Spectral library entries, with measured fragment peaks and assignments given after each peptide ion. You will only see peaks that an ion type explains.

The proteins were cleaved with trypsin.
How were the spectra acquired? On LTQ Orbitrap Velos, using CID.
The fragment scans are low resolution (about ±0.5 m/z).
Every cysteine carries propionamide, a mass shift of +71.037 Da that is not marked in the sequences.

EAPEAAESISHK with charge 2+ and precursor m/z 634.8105
480.3 ... 22 (b5-H2O)
498.2 ... 23 (b5)
526.0 ... 66 (y10-H2O^2)
534.9 ... 804 (y10^2)
569.3 ... 11 (b6)
570.4 ... 47 (y11^2)
626.0 ... 999 (precursor-H2O^2)
700.4 ... 34 (y6)
771.3 ... 50 (y7)
772.5 ... 24 (y7 M+1)
842.6 ... 43 (y8)
Chance of being right: 99%

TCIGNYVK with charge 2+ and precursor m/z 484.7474
248.0 ... 145 (a2)
276.0 ... 268 (b2)
389.1 ... 54 (b3)
434.3 ... 152 (y7^2)
475.6 ... 298 (precursor-H2O^2)
523.2 ... 22 (y4)
580.3 ... 500 (y5)
581.3 ... 88 (y5 M+1)
693.4 ... 999 (y6)
694.3 ... 225 (y6 M+1)
805.3 ... 29 (b7-NH3)
822.4 ... 28 (b7)
867.4 ... 20 (y7)
868.4 ... 10 (y7 M+1)
Chance of being right: 99%